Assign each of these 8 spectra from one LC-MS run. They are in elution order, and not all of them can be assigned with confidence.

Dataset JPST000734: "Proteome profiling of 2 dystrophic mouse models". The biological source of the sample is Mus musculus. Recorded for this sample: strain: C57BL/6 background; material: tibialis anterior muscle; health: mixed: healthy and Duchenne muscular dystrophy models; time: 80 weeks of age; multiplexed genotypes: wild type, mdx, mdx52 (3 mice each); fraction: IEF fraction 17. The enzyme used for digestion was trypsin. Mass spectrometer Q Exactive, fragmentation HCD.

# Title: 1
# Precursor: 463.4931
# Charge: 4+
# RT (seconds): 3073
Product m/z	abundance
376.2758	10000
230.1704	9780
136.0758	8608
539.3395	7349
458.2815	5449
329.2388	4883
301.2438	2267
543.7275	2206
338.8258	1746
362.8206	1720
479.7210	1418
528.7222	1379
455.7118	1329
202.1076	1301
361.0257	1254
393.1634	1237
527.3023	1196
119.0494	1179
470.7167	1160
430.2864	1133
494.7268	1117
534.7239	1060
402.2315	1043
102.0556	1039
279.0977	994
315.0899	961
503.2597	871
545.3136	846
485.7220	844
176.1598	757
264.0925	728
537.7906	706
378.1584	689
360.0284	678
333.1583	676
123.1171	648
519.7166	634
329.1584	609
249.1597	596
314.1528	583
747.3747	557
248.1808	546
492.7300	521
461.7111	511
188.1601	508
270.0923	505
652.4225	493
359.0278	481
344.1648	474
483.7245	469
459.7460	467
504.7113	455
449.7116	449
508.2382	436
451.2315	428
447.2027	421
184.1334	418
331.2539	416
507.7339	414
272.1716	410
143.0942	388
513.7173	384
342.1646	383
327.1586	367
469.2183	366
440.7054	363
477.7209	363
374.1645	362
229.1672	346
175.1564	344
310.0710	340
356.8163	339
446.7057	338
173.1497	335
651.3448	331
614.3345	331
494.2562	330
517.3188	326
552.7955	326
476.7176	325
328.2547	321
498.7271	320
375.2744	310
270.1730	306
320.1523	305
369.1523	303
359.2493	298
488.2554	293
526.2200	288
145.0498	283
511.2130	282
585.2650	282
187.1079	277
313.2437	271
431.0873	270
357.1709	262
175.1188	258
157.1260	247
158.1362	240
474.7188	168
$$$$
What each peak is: y1 +K(+229.16) (376.2758), y2 +Y (539.3395), y2^2+ (270.1730), y3 +L (652.4225), y5^2+ +D(+37.95)L (459.7460), y6^2+ +S (503.2597), y7^2+ +V (552.7955), b1 +(+229.16)-V (329.2388), b2 +E (458.2815), b3 +S (545.3136), b5 +SD (747.3747), y1-NH3 (359.2493), y5-NH3^2+ (451.2315), y6-H2O^2+ (494.2562), b3-H2O (527.3023), b4-H2O (614.3345), a1 (301.2438), a2 (430.2864), a3 (517.3188), internal VS (187.1079), immonium E (102.0556), immonium Y (136.0758), whole tag (230.1704)
Matches:
1. (+229.16)-VESSDVSDLLYK(+229.16) with a calcium ion in place of two protons (+37.947 Da); the site is not settled - 90%

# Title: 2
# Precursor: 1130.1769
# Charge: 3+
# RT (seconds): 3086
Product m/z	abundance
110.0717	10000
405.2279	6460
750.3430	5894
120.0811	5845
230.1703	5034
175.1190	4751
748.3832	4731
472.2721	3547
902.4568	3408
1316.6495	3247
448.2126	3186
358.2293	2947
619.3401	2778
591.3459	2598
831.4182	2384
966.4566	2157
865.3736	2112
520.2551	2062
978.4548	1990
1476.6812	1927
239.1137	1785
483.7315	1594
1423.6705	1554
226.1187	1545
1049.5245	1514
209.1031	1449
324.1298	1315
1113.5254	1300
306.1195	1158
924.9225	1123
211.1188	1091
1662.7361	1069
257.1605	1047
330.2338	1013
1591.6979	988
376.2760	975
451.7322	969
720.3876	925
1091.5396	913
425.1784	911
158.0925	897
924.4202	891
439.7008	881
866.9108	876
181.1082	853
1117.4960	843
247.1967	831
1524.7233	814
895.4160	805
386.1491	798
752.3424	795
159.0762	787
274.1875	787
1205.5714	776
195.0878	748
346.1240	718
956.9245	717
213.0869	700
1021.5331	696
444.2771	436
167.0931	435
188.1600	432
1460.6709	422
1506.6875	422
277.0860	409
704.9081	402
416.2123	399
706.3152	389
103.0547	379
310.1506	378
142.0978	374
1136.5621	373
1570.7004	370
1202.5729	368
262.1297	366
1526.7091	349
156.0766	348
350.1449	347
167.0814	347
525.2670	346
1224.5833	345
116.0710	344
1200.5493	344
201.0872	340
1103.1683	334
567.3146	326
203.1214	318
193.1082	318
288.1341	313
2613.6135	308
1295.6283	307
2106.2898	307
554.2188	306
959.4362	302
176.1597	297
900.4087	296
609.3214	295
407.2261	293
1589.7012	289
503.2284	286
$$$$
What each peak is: y1 +R (175.1190), y2 +V (274.1875), y3 +M (405.2279), y4 +D (520.2551), y6 +TE (750.3430), y7 +D (865.3736), y8 +L (978.4548), y9 +L (1091.5396), y11 +PQ (1316.6495), y12 +C(+57.02) (1476.6812), y13 +D (1591.6979), y14 +A (1662.7361), y15^2+ +H (900.4087), b1 +(+229.16)-Q (358.2293), b2 +N (472.2721), b3 +F (619.3401), b4 +E (748.3832), b5 +M(+15.99) (895.4160), b6 +A (966.4566), b7 +F (1113.5254), b8 +S (1200.5493), y1-NH3 (158.0925), y2-NH3 (257.1605), y4-NH3 (503.2284), y10-NH3 (1202.5729), b5-CH4SO (831.4182), b6-CH4SO (902.4568), b7-CH4SO (1049.5245), b8-CH4SO (1136.5621), b11-CH4SO (1423.6705), b12-CH4SO (1524.7233), b12-H2O (1570.7004), a1 (330.2338), a2 (444.2771), a3 (591.3459), a4 (720.3876), internal SA (159.0762), internal HA-CO (181.1082), internal AE (201.0872), internal HA (209.1031), internal TH-CO (211.1188), internal PQ (226.1187), internal TH (239.1137), internal EM(+15.99) (277.0860), internal THA (310.1506), internal HAD (324.1298), internal DTE (346.1240), internal C(+57.02)PQ (386.1491), internal THAD (425.1784), internal PQLLD (567.3146), immonium H (110.0717), immonium F (120.0811), whole tag (230.1703)
Matches:
1. (+229.16)-QNFEM(+15.99)AFSSAETHADC(+57.02)PQLLDTEDMVR as its M+1 isotope - 99%

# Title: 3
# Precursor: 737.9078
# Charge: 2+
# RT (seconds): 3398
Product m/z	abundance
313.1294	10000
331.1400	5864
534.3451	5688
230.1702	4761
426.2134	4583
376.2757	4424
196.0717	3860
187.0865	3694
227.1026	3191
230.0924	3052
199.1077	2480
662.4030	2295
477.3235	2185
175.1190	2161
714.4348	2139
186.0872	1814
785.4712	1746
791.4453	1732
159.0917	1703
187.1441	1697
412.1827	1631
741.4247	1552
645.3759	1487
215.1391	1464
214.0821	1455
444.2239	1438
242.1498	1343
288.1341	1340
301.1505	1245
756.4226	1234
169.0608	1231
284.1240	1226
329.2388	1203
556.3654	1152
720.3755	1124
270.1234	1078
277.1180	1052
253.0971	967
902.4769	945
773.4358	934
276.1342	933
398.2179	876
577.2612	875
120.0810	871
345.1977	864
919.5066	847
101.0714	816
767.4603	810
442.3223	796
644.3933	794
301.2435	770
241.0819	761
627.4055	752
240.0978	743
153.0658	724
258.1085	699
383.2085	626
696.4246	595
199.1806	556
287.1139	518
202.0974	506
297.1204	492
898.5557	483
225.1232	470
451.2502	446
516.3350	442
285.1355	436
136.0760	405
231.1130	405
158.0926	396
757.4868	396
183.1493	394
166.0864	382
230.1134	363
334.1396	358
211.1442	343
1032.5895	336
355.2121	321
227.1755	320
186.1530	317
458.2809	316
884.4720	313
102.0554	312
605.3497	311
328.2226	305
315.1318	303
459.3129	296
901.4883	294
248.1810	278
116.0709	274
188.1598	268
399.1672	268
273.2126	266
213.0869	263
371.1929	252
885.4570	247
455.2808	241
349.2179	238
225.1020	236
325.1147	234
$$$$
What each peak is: y1 +F (166.0864), y5 (577.2612), b1 +(+229.16)-V (329.2388), b2 +L (442.3223), b3 +N (556.3654), b4 +A (627.4055), b5 +S (714.4348), b6 +A (785.4712), b7 +I (898.5557), y2-H2O (276.1342), y2-NH3 (277.1180), y3-NH3 (334.1396), b5-H2O (696.4246), b6-H2O (767.4603), a1 (301.2435), immonium Q (101.0714), immonium E (102.0554), immonium F (120.0810), whole tag (230.1702)
Matches:
1. (+229.16)-VLNASAIPEGQF - 90%
Mass error: -1.3 ppm

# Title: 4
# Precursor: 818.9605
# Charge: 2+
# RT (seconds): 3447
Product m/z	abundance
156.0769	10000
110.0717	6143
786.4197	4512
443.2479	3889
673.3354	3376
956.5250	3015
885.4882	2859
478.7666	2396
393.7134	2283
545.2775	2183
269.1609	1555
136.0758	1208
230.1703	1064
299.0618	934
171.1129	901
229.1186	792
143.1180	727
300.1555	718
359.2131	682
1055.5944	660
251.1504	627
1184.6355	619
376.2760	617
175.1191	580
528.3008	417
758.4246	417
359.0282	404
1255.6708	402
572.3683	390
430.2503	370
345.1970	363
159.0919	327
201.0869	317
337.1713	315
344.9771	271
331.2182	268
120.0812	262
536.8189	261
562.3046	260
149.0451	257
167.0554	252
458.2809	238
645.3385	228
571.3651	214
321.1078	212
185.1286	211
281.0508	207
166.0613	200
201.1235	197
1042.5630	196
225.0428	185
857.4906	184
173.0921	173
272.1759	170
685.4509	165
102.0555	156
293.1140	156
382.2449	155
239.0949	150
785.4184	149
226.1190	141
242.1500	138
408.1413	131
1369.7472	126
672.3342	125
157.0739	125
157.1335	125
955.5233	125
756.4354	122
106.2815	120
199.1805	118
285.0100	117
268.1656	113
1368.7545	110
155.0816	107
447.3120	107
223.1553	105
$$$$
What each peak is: y1 +H (156.0769), y2 +I (269.1609), y3 +L (382.2449), b1 +(+229.16)-E (359.2131), b2 +A (430.2503), b3 +D (545.2775), b4 +Q (673.3354), b5 +L (786.4197), b6 +V (885.4882), b7 +A (956.5250), b8 +V (1055.5944), b9 +E (1184.6355), b10 +A (1255.6708), b11 +L (1368.7545), y2-H2O (251.1504), a1 (331.2182), a4 (645.3385), a5 (758.4246), a6 (857.4906), internal VA-CO (143.1180), internal AL-CO (157.1335), internal VA (171.1129), internal EA-CO (173.0921), internal AL (185.1286), internal EA (201.0869), internal VE-CO (201.1235), internal VE (229.1186), internal QL (242.1500), internal AVE (300.1555), immonium E (102.0555), immonium H (110.0717), whole tag (230.1703), b11 isotope (1369.7472)
Matches:
1. (+229.16)-EADQLVAVEALIH - 99%
Mass error: +1.8 ppm

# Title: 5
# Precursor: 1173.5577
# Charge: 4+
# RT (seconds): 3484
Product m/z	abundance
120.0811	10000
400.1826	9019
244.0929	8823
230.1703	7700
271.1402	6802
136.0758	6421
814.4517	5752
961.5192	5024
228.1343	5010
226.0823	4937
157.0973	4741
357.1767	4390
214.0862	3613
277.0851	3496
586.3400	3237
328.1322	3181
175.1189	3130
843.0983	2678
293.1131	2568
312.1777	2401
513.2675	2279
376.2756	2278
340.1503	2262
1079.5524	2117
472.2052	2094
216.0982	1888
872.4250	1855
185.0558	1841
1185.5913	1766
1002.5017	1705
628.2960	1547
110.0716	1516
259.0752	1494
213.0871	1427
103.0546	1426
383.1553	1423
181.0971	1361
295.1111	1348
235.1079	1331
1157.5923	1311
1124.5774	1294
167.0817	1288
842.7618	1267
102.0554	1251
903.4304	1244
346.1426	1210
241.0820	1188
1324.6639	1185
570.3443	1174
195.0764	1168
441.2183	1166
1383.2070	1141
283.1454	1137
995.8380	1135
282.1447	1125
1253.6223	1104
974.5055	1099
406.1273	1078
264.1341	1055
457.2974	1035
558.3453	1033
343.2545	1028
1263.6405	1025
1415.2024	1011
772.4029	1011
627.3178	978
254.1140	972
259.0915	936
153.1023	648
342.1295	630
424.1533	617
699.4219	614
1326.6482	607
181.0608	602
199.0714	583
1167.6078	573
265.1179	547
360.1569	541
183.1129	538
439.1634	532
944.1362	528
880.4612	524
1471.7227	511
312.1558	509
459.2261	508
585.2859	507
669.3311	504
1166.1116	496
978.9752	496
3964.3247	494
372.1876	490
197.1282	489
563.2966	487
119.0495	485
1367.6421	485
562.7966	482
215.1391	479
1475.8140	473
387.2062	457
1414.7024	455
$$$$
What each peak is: y1 +R (175.1189), y2 +H (312.1777), y3 +E (441.2183), y5 +VE (669.3311), y7 +SF (903.4304), y8 +V (1002.5017), y16^2+ (1079.5524), y18^2+ +PD (1185.5913), y22^2+ (1414.7024), b1 +(+229.16)-L (343.2545), b2 +N (457.2974), b3 +E (586.3400), b4 +I (699.4219), b5 +D (814.4517), b6 +F (961.5192), b7 +Y (1124.5774), b8 +E (1253.6223), b9 +A (1324.6639), b10 +F (1471.7227), a3 (558.3453), internal PM(+15.99)T-H2O (328.1322), internal PM(+15.99)T (346.1426), internal NEI (357.1767), internal PM(+15.99)TI (459.2261), internal NEID (472.2052), internal PDK(+229.16) (570.3443), immonium E (102.0554), immonium H (110.0716), immonium F (120.0811), immonium Y (136.0758), whole tag (230.1703), y22^2+ isotope (1415.2024)
Matches:
1. (+229.16)-LNEIDFYEAFMEEPM(+15.99)TIPDK(+229.16)PNSEEEIVSFVEEHR as its M+3 isotope - 75%
2. (+229.16)-LNEIDFYEAFMEEP(+15.99)MTIPDK(+229.16)PNSEEEIVSFVEEHR as its M+3 isotope - 5%
3. (+229.16)-LNEIDFYEAFM(+15.99)EEPMTIPDK(+229.16)PNSEEEIVSFVEEHR as its M+3 isotope - 5%

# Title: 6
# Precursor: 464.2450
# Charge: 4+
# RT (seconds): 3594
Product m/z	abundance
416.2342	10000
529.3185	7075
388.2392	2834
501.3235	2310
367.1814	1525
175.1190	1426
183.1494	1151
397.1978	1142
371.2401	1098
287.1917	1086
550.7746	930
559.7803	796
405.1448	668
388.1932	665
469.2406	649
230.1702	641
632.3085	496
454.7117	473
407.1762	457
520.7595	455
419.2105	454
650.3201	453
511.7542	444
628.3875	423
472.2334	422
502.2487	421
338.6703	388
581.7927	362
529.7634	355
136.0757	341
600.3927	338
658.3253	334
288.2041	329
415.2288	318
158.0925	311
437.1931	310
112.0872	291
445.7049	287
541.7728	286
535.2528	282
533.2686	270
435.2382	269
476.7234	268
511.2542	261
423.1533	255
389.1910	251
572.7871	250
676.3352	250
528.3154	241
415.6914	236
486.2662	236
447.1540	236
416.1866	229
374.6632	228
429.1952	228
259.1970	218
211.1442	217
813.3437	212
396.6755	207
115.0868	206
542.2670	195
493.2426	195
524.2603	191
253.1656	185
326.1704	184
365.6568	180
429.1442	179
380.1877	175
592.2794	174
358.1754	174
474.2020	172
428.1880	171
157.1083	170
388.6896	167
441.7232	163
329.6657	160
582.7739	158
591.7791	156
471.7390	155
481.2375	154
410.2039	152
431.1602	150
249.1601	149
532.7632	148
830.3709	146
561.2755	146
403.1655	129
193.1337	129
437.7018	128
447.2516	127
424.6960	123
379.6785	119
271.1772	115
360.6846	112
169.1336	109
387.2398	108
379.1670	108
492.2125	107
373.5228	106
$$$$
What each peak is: y1 +R (175.1190), y2 +L (288.2041), y3 +M(+15.99) (435.2382), b1 +(+229.16)-G (287.1917), b2 +E (416.2342), b3 +L (529.3185), b4 +V (628.3875), y1-H2O (157.1083), y1-NH3 (158.0925), y2-NH3 (271.1772), y3-CH4SO (371.2401), y4-CH4SO (486.2662), a1 (259.1970), a2 (388.2392), a3 (501.3235), a4 (600.3927), internal PL-CO (183.1494), internal PL (211.1442), immonium R-NH3 (112.0872), whole tag (230.1702)
Matches:
1. (+229.16)-GELVPLDTVLDM(+15.99)LR plus a calcium ion in place of two protons (+37.947 Da), site not determined - 90%

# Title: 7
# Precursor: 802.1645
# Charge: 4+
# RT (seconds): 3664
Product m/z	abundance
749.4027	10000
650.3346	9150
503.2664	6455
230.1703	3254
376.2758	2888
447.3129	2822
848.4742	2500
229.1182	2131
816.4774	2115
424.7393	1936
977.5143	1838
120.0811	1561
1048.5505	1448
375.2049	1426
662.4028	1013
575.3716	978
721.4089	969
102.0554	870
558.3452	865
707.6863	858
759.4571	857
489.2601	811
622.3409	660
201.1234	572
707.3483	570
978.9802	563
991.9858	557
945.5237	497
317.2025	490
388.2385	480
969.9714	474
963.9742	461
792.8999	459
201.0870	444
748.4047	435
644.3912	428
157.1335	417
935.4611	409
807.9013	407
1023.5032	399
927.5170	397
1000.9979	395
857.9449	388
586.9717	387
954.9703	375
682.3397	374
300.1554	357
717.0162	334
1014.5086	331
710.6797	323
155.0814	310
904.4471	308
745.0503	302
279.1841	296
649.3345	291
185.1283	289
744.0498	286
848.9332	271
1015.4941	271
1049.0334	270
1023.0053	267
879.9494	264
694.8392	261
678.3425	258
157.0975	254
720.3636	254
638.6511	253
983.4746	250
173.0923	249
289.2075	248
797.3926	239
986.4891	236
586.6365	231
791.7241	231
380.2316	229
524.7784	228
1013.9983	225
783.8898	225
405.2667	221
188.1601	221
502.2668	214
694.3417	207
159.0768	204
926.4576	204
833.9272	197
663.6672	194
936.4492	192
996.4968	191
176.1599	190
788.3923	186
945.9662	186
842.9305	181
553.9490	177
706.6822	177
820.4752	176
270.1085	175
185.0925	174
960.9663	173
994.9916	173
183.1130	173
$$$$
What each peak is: y1 +K(+229.16) (376.2758), y2 +A (447.3129), y3 +Q (575.3716), y4 +S (662.4028), y5 +P (759.4571), y5^2+ (380.2316), y6 +G (816.4774), y7 +E(+37.95) (983.4746), y11^2+ (694.3417), y18^2+ (1023.0053), b1 +(+229.16)-S (317.2025), b2 +A (388.2385), b3 +D (503.2664), b4 +F (650.3346), b5 +V (749.4027), b6 +V (848.4742), b7 +E (977.5143), b8 +A (1048.5505), y3-NH3 (558.3452), y4-H2O (644.3912), y13-NH3^2+ (792.8999), y16-NH3^2+ (935.4611), y18-H2O^2+ (1013.9983), a1 (289.2075), a4 (622.3409), a5 (721.4089), a6 (820.4752), internal GP (155.0814), internal VG (157.0975), internal AI-CO (157.1335), internal GT (159.0768), internal EA-CO (173.0923), internal SI-H2O (183.1130), internal PS (185.0925), internal AI (185.1283), internal EA (201.0870), internal SI (201.1234), internal VE (229.1182), internal VEA (300.1554), immonium E (102.0554), immonium F (120.0811), whole tag (230.1703), y11^2+ isotope (694.8392), y18-H2O^2+ isotope (1014.5086), y18^2+ isotope (1023.5032)
Matches:
1. (+229.16)-SADFVVEAIGTEVGTLGFSIEGPSQAK(+229.16), carrying a calcium ion in place of two protons (+37.947 Da) at an undetermined site - 90%

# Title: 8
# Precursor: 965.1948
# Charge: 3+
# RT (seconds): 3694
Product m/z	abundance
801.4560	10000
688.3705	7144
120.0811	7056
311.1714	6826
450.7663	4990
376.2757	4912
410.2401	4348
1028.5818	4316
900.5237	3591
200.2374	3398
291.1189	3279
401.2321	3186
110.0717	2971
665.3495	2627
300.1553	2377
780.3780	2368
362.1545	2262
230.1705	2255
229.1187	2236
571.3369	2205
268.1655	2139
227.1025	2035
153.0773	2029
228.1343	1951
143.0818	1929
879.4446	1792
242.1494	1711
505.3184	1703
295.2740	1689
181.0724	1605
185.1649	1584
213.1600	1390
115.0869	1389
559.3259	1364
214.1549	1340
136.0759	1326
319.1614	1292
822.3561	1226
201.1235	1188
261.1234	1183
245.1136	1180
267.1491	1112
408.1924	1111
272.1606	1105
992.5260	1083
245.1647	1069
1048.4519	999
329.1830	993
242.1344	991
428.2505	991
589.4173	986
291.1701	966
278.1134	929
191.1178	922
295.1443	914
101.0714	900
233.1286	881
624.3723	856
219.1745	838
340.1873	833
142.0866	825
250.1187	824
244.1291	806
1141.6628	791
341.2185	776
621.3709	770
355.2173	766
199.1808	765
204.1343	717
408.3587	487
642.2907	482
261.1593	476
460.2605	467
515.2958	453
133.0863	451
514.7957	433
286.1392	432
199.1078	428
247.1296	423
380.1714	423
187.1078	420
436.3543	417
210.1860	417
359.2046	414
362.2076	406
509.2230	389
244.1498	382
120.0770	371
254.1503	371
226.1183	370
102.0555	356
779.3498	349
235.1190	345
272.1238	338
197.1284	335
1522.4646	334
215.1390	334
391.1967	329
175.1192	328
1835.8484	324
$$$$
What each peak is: y1 +K(+229.16) (376.2757), y2 +E (505.3184), y3 +C(+57.02) (665.3495), y4 +D (780.3780), y5 +V (879.4446), y6 +L (992.5260), b2 +(+229.16)-SE(+14.02) (460.2605), b3 +V (559.3259), b4 +E (688.3705), b5 +L (801.4560), b6 +V (900.5237), b7 +Q (1028.5818), b8 +I (1141.6628), internal DGV (272.1238), internal IDG (286.1392), internal LVQ (341.2185), internal NYL (391.1967), immonium Q (101.0714), immonium E (102.0555), immonium Y (136.0759), whole tag (230.1705)
Matches:
1. (+229.16)-SE(+14.02)VELVQIVIDGVNYLVDC(+57.02)EK(+229.16) - 85%
2. none of these - 15%
Mass error: +2.3 ppm